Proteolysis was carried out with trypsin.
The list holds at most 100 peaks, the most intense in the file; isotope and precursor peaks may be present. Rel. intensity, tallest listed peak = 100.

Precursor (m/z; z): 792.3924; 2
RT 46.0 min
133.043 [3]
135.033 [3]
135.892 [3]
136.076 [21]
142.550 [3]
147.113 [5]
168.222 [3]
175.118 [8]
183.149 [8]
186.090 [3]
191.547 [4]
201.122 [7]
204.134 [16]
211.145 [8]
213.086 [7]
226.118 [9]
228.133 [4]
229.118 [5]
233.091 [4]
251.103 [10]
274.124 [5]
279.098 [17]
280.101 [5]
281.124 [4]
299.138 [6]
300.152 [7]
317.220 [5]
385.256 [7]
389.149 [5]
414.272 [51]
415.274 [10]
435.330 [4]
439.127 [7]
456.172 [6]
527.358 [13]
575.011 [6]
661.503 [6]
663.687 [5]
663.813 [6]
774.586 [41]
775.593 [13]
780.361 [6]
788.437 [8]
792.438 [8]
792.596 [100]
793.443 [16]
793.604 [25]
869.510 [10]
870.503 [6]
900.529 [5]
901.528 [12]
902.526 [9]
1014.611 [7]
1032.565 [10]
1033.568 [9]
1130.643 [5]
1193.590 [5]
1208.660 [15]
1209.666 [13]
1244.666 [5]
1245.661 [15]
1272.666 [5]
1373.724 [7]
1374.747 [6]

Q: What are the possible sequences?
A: YDLC(+57.02)YDVQLPLGK (0.98)

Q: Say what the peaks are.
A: immonium C(cam) 133.043, immonium Y 136.076, y1+ 147.113, y2+ 204.134, a2+ 251.103, b2+ 279.098, b2+ M+1 280.101, y3+ 317.220, DLC(+57.02) internal 389.149, y4+ 414.272, y4+ M+1 415.274, C(+57.02)YD internal 439.127, y5+ 527.358, y8+ 869.510, y9+ 1032.565, y9+ M+1 1033.568

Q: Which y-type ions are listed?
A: y1, y2, y3, y4, y5, y8 and y9.